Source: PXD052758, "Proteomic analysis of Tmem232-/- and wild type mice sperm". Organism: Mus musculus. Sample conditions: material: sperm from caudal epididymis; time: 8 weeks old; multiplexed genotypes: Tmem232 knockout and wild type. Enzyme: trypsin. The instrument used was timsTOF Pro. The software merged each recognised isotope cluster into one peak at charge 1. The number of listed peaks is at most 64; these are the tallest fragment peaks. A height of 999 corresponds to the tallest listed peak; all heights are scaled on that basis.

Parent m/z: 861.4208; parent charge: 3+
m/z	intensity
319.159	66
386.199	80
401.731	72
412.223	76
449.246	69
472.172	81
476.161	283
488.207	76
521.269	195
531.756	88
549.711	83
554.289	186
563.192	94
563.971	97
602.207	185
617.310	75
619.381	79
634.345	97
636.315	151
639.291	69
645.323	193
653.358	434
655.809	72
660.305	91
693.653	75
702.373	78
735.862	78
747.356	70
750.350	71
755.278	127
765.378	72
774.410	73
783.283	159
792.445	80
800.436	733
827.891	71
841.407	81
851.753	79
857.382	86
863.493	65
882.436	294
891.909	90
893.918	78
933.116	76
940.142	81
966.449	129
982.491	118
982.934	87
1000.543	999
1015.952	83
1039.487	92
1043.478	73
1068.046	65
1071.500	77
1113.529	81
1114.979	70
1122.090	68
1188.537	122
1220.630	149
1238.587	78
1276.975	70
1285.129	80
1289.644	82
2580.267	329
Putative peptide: VPAGSAAVFPC(cam)M(ox)ASGYPTPAITWSK (prob. 90%)
Precursor error: +2.3 ppm | Share of listed intensity explained: 45% | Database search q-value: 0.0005 | Protein: Basement membrane-specific heparan sulfate proteoglycan core protein (Hspg2, Q05793) | Residues: 2907-2931 | Protein's organism: Mus musculus | Residues whose order the peaks leave open: V1-S5, P10-S14, G15-Y16, P17-T18, P19-A20, T22-K25
Assigned peaks:
521.27 → y(4)
634.35 → y(5)
401.73 → y(7)^2
1000.54 → y(9)
1220.63 → y(11)
891.91 → y(16)^2
412.22 → b(5)
554.29 → b(7)
653.36 → b(8)
800.44 → b(9)
1289.64 → y(12)-H2O
645.32 → y(12)-H2O^2
1039.49 → b(11)-H2O
476.16 → int PC(cam)M(ox)A
563.19 → int PC(cam)M(ox)AS